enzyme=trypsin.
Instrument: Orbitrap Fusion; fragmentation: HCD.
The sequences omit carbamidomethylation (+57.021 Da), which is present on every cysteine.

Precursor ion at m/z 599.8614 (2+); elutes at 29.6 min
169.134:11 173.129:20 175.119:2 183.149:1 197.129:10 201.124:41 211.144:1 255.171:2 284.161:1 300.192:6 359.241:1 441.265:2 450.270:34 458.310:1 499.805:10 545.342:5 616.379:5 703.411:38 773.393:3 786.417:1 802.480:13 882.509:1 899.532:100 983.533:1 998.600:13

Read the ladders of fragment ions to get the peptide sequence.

The 2+ precursor at m/z 599.8614 corresponds to a neutral mass of 1197.708 Da.

y-ion ladder, read starting at the C-terminus, from H2O plus a proton (19.018):
y1 175.119: +156.101 = R
y3 359.241: +184.122 = a mass that would fit A + L/I
y4 458.310: +99.069 = V
y5 545.342: +87.032 = S
y6 616.379: +71.037 = A
y7 703.411: +87.032 = S
y8 802.480: +99.069 = V
y9 899.532: +97.052 = P
y10 998.600: +99.068 = V
Remaining mass between the last y ion and MH+: 200.12 = a mass that would fit L/I + S, or T + V

b ladder, read from the N-terminal end, beginning with a proton (1.007):
b2 201.124: +200.117 = a mass that would fit L/I + S, or T + V
b3 300.192: +99.068 = V

So far the sequence reads {200.117}VPVSASV{184.122}R, with masses in place of the unread parts.

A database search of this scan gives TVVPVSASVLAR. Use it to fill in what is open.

TV accounts for the 200.117 gap (calc. 200.116).
LA accounts for the 184.122 gap (calc. 184.121).
Peptide mass: 1197.708 Da (calculated).

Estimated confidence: 0.99
Fragment ions: {"y1": 175.119, "y3": 359.241, "y4": 458.310, "y5": 545.342, "y6": 616.379, "y7": 703.411, "y8": 802.480, "y9": 899.532, "y9(2+)": 450.270, "y10": 998.600, "y10(2+)": 499.805, "b2": 201.124, "b3": 300.192, "y9-NH3": 882.509, "y9-H2O(2+)": 441.265, "a2": 173.129, "VP-CO internal": 169.134, "VP internal": 197.129, "PVS internal": 284.161}